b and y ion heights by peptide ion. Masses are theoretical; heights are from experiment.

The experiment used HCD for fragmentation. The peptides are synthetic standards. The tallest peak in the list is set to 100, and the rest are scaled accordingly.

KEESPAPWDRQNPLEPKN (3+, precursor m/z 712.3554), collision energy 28
<pre>
1) 133.061;72.6 = y(1)
2) 244.129;21.2 = y(4)^2
3) 258.145;11.5 = b(2)
4) 261.156;11.6 = y(2)
5) 358.208;71.6 = y(3)
6) 387.187;9.5 = b(3)
7) 474.219;9.1 = b(4)
8) 642.309;17.6 = b(6)
9) 719.839;27.2 = b(12)^2
10) 747.378;13.8 = y(12)^2
11) 768.365;11.9 = b(13)^2
12) 824.908;19.9 = b(14)^2
13) 889.429;100.0 = b(15)^2
14) 937.955;18.3 = b(16)^2
15) 939.461;22.3 = y(16)^2
16) 1002.003;16.5 = b(17)^2
17) 1003.982;36.5 = y(17)^2
</pre>

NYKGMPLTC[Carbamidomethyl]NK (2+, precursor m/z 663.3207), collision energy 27
<pre>
1) 147.113;9.8 = y(1)
2) 261.156;8.4 = y(2)
3) 278.114;23.7 = b(2)
4) 406.208;7.9 = b(3)
5) 421.186;12.5 = y(3)
6) 463.230;12.1 = b(4)
7) 522.234;15.0 = y(4)
8) 524.768;73.3 = y(9)^2
9) 594.270;37.5 = b(5)
10) 606.299;17.8 = y(10)^2
11) 635.318;5.8 = y(5)
12) 732.371;84.2 = y(6)
13) 804.407;7.4 = b(7)
14) 863.411;13.1 = y(7)
15) 905.455;7.4 = b(8)
16) 920.433;100.0 = y(8)
17) 1048.528;33.2 = y(9)
18) 1065.486;6.4 = b(9)
19) 1179.529;3.6 = b(10)
</pre>

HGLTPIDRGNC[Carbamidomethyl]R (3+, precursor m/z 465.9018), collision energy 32
<pre>
1) 175.119;5.3 = y(1)
2) 195.088;20.1 = b(2)
3) 253.640;0.9 = b(5)^2
4) 308.172;4.6 = b(3)
5) 331.661;24.8 = y(5)^2
6) 335.150;0.9 = y(2)
7) 389.175;17.3 = y(6)^2
8) 409.219;10.1 = b(4)
9) 445.746;0.9 = b(8)^2
10) 449.193;0.7 = y(3)
11) 474.257;0.3 = b(9)^2
12) 494.243;13.7 = y(8)^2
13) 506.214;5.9 = y(4)
14) 531.278;1.1 = b(10)^2
15) 544.767;13.0 = y(9)^2
16) 601.309;21.5 = y(10)^2
17) 611.293;1.0 = b(11)^2
18) 619.356;1.3 = b(6)
19) 629.820;100.0 = y(11)^2
20) 662.315;1.1 = y(5)
21) 777.342;0.8 = y(6)
22) 987.479;0.5 = y(8)
</pre>

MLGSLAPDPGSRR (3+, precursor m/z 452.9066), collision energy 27
<pre>
1) 175.119;3.7 = y(1)
2) 245.132;10.7 = b(2)
3) 286.667;82.1 = y(5)^2
4) 302.153;2.4 = b(3)
5) 389.185;1.3 = b(4)
6) 392.707;7.9 = y(7)^2
7) 418.252;0.2 = y(3)
8) 428.225;8.7 = y(8)^2
9) 475.274;0.5 = y(4)
10) 484.767;7.5 = y(9)^2
11) 502.269;0.5 = b(5)
12) 528.283;8.3 = y(10)^2
13) 556.794;100.0 = y(11)^2
14) 572.326;26.7 = y(5)
15) 613.336;23.6 = y(12)^2
16) 687.353;0.4 = y(6)
17) 784.406;3.0 = y(7)
18) 855.443;0.4 = y(8)
</pre>

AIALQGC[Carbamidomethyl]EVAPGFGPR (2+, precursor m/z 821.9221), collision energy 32
<pre>
1) 175.119;45.3 = y(1)
2) 185.128;67.5 = b(2)
3) 256.166;83.9 = b(3)
4) 329.193;14.7 = y(3)
5) 630.336;76.4 = y(6)
6) 701.373;53.0 = y(7)
7) 800.441;30.1 = y(8)
8) 929.484;23.8 = y(9)
9) 1089.515;27.4 = y(10)
10) 1146.536;100.0 = y(11)
11) 1274.595;39.7 = y(12)
</pre>

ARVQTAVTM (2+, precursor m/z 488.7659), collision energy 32
<pre>
1) 150.058;66.8 = y(1)
2) 228.140;2.5 = b(4)^2
3) 228.146;2.5 = b(2)
4) 251.106;100.0 = y(2)
5) 278.664;5.2 = b(5)^2
6) 314.182;6.6 = b(6)^2
7) 350.174;1.5 = y(3)
8) 363.716;1.0 = b(7)^2
9) 414.240;16.6 = b(8)^2
10) 455.272;8.6 = b(4)
11) 556.320;18.5 = b(5)
12) 627.357;81.3 = b(6)
13) 726.426;99.5 = b(7)
14) 827.473;22.5 = b(8)
</pre>

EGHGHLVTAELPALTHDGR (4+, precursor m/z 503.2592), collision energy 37
<pre>
1) 175.119;5.4 = y(1)
2) 232.140;57.2 = y(2)
3) 242.617;17.5 = y(4)^2
4) 259.609;6.4 = b(5)^2
5) 289.487;2.4 = y(8)^3
6) 293.141;19.8 = y(5)^2
7) 316.151;21.4 = b(6)^2
8) 324.130;2.4 = b(3)
9) 347.167;17.3 = y(3)
10) 349.683;11.9 = y(6)^2
11) 365.685;7.6 = b(7)^2
12) 381.152;4.9 = b(4)
13) 385.201;13.9 = y(7)^2
14) 416.209;7.7 = b(8)^2
15) 433.728;68.1 = y(8)^2
16) 451.728;7.0 = b(9)^2
17) 484.226;28.6 = y(4)
18) 490.270;7.3 = y(9)^2
19) 516.249;15.5 = b(10)^2
20) 518.211;40.4 = b(5)
21) 572.791;4.4 = b(11)^2
22) 585.274;60.6 = y(5)
23) 631.295;32.0 = b(6)
24) 698.358;34.3 = y(6)
25) 730.363;8.0 = b(7)
26) 769.395;34.6 = y(7)
27) 866.448;100.0 = y(8)
28) 902.448;4.4 = b(9)
29) 979.532;9.6 = y(9)
30) 1031.490;9.8 = b(10)
31) 1108.575;5.0 = y(10)
32) 1144.575;1.7 = b(11)
</pre>

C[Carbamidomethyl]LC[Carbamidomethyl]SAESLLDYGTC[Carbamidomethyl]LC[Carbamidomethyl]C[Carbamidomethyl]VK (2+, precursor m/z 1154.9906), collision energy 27
<pre>
1) 274.122;27.4 = b(2)
2) 406.212;10.7 = y(3)
3) 434.153;51.4 = b(3)
4) 521.185;9.2 = b(4)
5) 566.242;30.2 = y(4)
6) 592.222;10.4 = b(5)
7) 679.327;10.4 = y(5)
8) 721.264;13.4 = b(6)
9) 808.296;9.5 = b(7)
10) 839.357;10.5 = y(6)
11) 921.380;10.9 = b(8)
12) 940.405;8.7 = y(7)
13) 997.426;77.7 = y(8)
14) 1018.433;9.0 = y(17)^2
15) 1034.464;9.7 = b(9)
16) 1160.490;60.4 = y(9)
17) 1275.517;93.2 = y(10)
18) 1388.601;100.0 = y(11)
19) 1501.685;27.9 = y(12)
20) 1588.717;63.0 = y(13)
21) 1717.759;27.2 = y(14)
</pre>

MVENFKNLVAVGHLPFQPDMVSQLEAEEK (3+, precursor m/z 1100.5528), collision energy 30
<pre>
1) 147.113;14.7 = y(1)
2) 231.116;43.2 = b(2)
3) 276.155;23.3 = y(2)
4) 360.159;10.9 = b(3)
5) 405.198;11.6 = y(3)
6) 474.202;9.7 = b(4)
7) 476.235;38.6 = y(4)
8) 605.278;32.8 = y(5)
9) 621.270;27.4 = b(5)
10) 718.362;22.9 = y(6)
11) 720.377;81.5 = b(13)^2
12) 776.919;53.7 = b(14)^2
13) 863.408;8.5 = b(7)
14) 874.414;29.4 = y(15)^2
15) 898.979;9.8 = b(16)^2
16) 930.956;10.1 = y(16)^2
17) 963.009;11.7 = b(17)^2
18) 976.492;12.1 = b(8)
19) 1032.521;13.8 = y(9)
20) 1075.560;13.4 = b(9)
21) 1146.598;24.0 = b(10)
22) 1163.561;31.9 = y(10)
23) 1245.666;25.3 = b(11)
24) 1302.688;32.4 = b(12)
25) 1375.641;100.0 = y(12)
26) 1552.830;25.8 = b(14)
27) 1747.821;42.1 = y(15)
</pre>

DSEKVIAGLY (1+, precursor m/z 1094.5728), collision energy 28
<pre>
1) 182.081;0.6 = y(1)
2) 203.066;1.1 = b(2)
3) 295.165;0.5 = y(2)
4) 332.109;7.4 = b(3)
5) 352.187;0.6 = y(3)
6) 423.224;1.4 = y(4)
7) 460.204;30.2 = b(4)
8) 536.308;2.0 = y(5)
9) 559.272;100.0 = b(5)
10) 635.376;2.6 = y(6)
11) 672.356;63.8 = b(6)
12) 743.393;43.1 = b(7)
13) 763.471;5.8 = y(7)
14) 800.415;26.0 = b(8)
15) 892.514;1.5 = y(8)
16) 913.499;43.6 = b(9)
17) 979.546;2.3 = y(9)
</pre>

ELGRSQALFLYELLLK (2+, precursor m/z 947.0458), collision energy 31
<pre>
1) 147.113;57.7 = y(1)
2) 243.134;10.4 = b(2)
3) 260.197;89.3 = y(2)
4) 373.281;36.7 = y(3)
5) 428.238;5.5 = b(8)^2
6) 456.257;9.5 = b(4)
7) 486.365;28.1 = y(4)
8) 501.772;55.0 = b(9)^2
9) 543.289;3.2 = b(5)
10) 558.314;70.5 = b(10)^2
11) 615.408;11.0 = y(5)
12) 639.846;58.5 = b(11)^2
13) 671.347;7.4 = b(6)
14) 704.367;91.2 = b(12)^2
15) 742.384;10.5 = b(7)
16) 760.909;23.7 = b(13)^2
17) 778.471;11.1 = y(6)
18) 817.451;4.9 = b(14)^2
19) 855.468;44.5 = b(8)
20) 882.525;10.4 = y(15)^2
21) 891.555;6.7 = y(7)
22) 1002.537;70.8 = b(9)
23) 1038.623;9.1 = y(8)
24) 1115.621;79.7 = b(10)
25) 1151.708;4.6 = y(9)
26) 1278.684;26.9 = b(11)
27) 1407.727;100.0 = b(12)
28) 1437.835;5.5 = y(12)
29) 1520.811;49.2 = b(13)
30) 1633.895;40.2 = b(14)
31) 1746.979;17.0 = b(15)
</pre>

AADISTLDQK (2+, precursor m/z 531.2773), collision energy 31
<pre>
1) 143.081;45.1 = b(2)
2) 147.113;67.2 = y(1)
3) 258.108;85.3 = b(3)
4) 275.171;20.4 = y(2)
5) 371.193;8.2 = b(4)
6) 390.198;24.9 = y(3)
7) 458.225;10.0 = b(5)
8) 503.282;12.2 = y(4)
9) 559.272;8.3 = b(6)
10) 604.330;30.9 = y(5)
11) 691.362;100.0 = y(6)
12) 804.446;26.5 = y(7)
13) 919.473;49.5 = y(8)
</pre>

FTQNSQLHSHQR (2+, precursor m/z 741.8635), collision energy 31
<pre>
1) 175.119;28.4 = y(1)
2) 249.123;7.7 = b(2)
3) 303.178;35.2 = y(2)
4) 377.182;6.3 = b(3)
5) 440.236;36.1 = y(3)
6) 491.225;5.0 = b(4)
7) 496.755;14.5 = y(8)^2
8) 527.268;93.3 = y(4)
9) 553.776;23.4 = y(9)^2
10) 578.257;5.2 = b(5)
11) 617.805;34.8 = y(10)^2
12) 664.327;100.0 = y(5)
13) 668.329;57.3 = y(11)^2
14) 706.315;5.6 = b(6)
15) 777.411;58.5 = y(6)
16) 819.400;6.7 = b(7)
17) 905.470;25.9 = y(7)
18) 956.458;25.5 = b(8)
19) 992.502;43.0 = y(8)
20) 1043.490;7.3 = b(9)
21) 1106.545;59.8 = y(9)
22) 1180.549;7.6 = b(10)
23) 1234.604;22.7 = y(10)
24) 1308.608;13.4 = b(11)
</pre>